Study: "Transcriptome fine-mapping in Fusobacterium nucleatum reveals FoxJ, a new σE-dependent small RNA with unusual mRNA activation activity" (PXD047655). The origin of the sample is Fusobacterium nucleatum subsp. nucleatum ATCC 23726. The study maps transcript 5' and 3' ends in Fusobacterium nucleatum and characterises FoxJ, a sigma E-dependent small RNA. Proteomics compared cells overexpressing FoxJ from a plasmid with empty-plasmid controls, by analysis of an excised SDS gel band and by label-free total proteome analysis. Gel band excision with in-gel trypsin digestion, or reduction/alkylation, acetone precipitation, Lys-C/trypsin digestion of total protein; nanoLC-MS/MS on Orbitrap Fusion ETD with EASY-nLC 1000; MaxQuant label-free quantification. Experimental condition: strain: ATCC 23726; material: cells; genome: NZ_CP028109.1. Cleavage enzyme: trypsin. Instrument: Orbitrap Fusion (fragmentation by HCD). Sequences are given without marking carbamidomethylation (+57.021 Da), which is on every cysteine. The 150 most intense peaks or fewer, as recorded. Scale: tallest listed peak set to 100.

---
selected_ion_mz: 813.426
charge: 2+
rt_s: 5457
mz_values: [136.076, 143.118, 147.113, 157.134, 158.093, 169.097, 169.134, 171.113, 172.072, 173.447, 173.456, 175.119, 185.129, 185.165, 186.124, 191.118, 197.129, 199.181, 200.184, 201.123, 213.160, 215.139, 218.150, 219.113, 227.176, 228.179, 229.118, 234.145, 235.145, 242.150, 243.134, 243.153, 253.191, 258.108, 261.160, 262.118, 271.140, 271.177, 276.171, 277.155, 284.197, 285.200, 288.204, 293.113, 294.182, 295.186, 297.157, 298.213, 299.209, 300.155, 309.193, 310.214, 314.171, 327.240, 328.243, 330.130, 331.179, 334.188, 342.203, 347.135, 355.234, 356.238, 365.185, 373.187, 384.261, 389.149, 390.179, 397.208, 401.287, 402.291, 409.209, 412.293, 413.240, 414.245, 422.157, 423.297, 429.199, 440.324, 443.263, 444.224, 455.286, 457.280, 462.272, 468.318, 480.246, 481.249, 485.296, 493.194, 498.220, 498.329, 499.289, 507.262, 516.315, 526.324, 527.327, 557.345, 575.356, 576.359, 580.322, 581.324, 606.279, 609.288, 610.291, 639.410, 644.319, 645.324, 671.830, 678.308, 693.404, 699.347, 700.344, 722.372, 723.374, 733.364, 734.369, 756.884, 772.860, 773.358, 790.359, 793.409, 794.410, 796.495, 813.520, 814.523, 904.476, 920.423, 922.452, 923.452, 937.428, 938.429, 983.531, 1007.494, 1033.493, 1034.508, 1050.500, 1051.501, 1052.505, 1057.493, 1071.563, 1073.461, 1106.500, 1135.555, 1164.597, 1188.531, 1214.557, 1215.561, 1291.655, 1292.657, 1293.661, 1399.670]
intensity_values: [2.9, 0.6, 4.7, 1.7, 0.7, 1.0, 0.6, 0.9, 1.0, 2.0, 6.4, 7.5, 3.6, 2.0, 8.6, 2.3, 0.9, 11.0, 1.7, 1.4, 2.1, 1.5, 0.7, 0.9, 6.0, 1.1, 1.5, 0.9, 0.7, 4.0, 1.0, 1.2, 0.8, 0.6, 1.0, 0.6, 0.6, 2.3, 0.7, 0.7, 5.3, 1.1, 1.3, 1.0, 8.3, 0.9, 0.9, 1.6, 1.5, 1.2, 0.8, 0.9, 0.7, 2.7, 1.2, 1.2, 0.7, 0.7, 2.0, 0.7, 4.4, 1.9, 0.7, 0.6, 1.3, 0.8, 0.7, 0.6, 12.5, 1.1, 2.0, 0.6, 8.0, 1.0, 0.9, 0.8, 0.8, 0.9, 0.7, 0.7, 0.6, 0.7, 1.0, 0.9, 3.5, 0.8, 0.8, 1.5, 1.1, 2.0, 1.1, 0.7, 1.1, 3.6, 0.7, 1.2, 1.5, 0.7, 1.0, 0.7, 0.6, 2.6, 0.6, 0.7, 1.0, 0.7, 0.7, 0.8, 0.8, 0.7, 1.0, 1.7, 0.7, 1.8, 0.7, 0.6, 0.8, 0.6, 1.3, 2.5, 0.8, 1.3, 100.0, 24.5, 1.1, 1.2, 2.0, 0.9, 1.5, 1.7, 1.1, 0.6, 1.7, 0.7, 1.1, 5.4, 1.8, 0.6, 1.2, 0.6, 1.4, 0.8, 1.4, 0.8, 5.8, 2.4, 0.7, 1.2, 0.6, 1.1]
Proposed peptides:
1. LLGKYEEALEADFK (confidence 99%)
Calculated mass: 1624.8348 Da | Intensity explained: 26% | Bonds covered: 13 of 13 | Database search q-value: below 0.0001 | Organism: Fusobacterium nucleatum | Residues whose order the peaks leave open: none
Assigned peaks:
m/z 136.076: immonium Y
m/z 147.113: y1+
m/z 199.181: a2+
m/z 200.184: a2+ M+1
m/z 227.176: b2+
m/z 228.179: b2+ M+1
m/z 276.171: y2-H2O+
m/z 277.155: y2-NH3+
m/z 284.197: b3+
m/z 285.200: b3+ M+1
m/z 294.182: y2+
m/z 295.186: y2+ M+1
m/z 299.209: internal-LGK
m/z 314.171: internal-EAL
m/z 330.130: internal-EEA
m/z 397.208: y7++
m/z 409.209: y3+
m/z 412.293: b4+
m/z 422.157: internal-YEE
m/z 429.199: internal-LEAD
m/z 462.272: internal-LGKY
m/z 480.246: y4+
m/z 481.249: y4+ M+1
m/z 493.194: internal-YEEA
m/z 557.345: b5-H2O+
m/z 575.356: b5+
m/z 576.359: b5+ M+1
m/z 609.288: y5+
m/z 610.291: y5+ M+1
m/z 671.830: y11++
m/z 700.344: y12++
m/z 722.372: y6+
m/z 723.374: y6+ M+1
m/z 756.884: y13++
m/z 793.409: y7+
m/z 794.410: y7+ M+1
m/z 904.476: b8+
m/z 922.452: y8+
m/z 923.452: y8+ M+1
m/z 1033.493: y9-H2O+
m/z 1051.501: y9+
m/z 1052.505: y9+ M+1
m/z 1214.557: y10+
m/z 1215.561: y10+ M+1
m/z 1399.670: y12+